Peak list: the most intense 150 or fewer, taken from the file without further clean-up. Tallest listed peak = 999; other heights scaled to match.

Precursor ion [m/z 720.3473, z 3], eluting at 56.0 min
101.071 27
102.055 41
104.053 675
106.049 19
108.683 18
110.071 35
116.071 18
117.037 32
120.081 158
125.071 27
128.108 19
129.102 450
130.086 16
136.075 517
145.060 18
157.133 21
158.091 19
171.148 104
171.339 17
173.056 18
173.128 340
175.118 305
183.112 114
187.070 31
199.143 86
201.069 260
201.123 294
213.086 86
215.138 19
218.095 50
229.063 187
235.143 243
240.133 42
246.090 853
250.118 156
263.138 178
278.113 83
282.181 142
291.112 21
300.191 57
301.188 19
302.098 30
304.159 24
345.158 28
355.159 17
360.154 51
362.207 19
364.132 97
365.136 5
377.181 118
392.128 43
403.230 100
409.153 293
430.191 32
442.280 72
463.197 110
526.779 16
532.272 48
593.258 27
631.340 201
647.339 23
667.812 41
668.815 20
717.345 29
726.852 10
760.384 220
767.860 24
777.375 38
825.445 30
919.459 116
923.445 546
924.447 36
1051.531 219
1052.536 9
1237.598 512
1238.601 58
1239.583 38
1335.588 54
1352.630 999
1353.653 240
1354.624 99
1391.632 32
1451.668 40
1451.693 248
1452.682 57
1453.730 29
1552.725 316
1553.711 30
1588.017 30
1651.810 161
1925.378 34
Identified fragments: y11 = 1352.630 | b2 = 246.090 | M immonium = 104.053 | y7 = 923.445 | Y immonium = 136.075 | y10 = 1237.598 | int(VT-CO) = 173.128 | y13 = 1552.725 | y1 = 175.118 | int(VT) = 201.123 | b3 = 409.153 | y12 = 1451.693 | int(YV-CO) = 235.143 | y6 = 760.384 | y8 = 1051.531 | y5 = 631.340 | b2-NH3 = 229.063 | int(YV) = 263.138 | y14 = 1651.810 | int(NY-CO) = 250.118 | int(VVT-H2O) = 282.181 | int(NYV) = 377.181 | int(VT-H2O) = 183.112 | int(VV-CO) = 171.148 | y3 = 403.230 | int(VV) = 199.143 | int(NY) = 278.113 | y10+i = 1238.601 | int(VVT) = 300.191 | y11-NH3 = 1335.588 | a2 = 218.095 | y4 = 532.272 | b3-NH3 = 392.128 | E immonium = 102.055 | y11-H2O²⁺ = 667.812 | y7+i = 924.447 | int(N(+0.98)GEK) = 430.191 | int(GE) = 187.070 | int(N(+0.98)GE) = 302.098 | y12-H2O²⁺ = 717.345 | y13-H2O²⁺ = 767.860 | y2 = 304.159 | int(YVV) = 362.207 | y1-NH3 = 158.091 | int(N(+0.98)G-CO) = 145.060 | int(N(+0.98)G) = 173.056 | y8+i = 1052.536
Best candidate: MNYVVTVN(+0.98)GEKYEVEVER [99%]
Mods: deamidation on N8
Monoisotopic mass: 2158.0252 Da
Precursor mass error: -2.4 ppm
Explained intensity: 77%
Cleavages seen: 15 of 17
Source protein: Lipoyl-binding domain-containing protein (HMPREF9195_01429, A0AA87NQK2)
Precursor neutral mass: 2158.020 Da

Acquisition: Sample conditions: material: cell pellet. Enzyme used for proteolysis: trypsin. Mass spectrometer used: Q Exactive.